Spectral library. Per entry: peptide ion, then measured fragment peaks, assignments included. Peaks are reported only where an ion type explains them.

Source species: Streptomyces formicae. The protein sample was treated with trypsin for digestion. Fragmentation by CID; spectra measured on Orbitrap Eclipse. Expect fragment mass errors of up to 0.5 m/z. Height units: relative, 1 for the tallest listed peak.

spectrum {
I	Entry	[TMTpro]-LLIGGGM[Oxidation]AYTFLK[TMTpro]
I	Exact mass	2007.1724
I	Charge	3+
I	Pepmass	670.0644
  451.31 = 0.71 [y(1)]
  452.33 = 0.07 [y(1) isotope]
  481.76 = 0.09 [b(7)^2]
  508.33 = 0.03 [b(8)-18^2]
  517.38 = 0.26 [b(8)^2]
  564.42 = 0.70 [y(2)]
  565.42 = 0.10 [y(2) isotope]
  598.88 = 0.27 [b(9)^2]
  640.33 = 0.24 [b(10)-18^2]
  644.57 = 0.04 [b(3)]
  649.36 = 0.31 [b(10)^2]
  711.58 = 0.22 [y(3)]
  712.53 = 0.04 [y(3) isotope]
  713.94 = 1.00 [b(11)-18^2]
  722.91 = 0.19 [b(11)^2]
  770.38 = 0.05 [b(12)-18^2]
  779.42 = 0.49 [b(12)^2]
  812.57 = 0.19 [y(4)]
  813.54 = 0.05 [y(4) isotope]
  1033.61 = 0.07 [b(8)]
  1196.66 = 0.03 [b(9)]
  1279.69 = 0.03 [b(10)-18]
}
Confidence in the match: very strong, 99%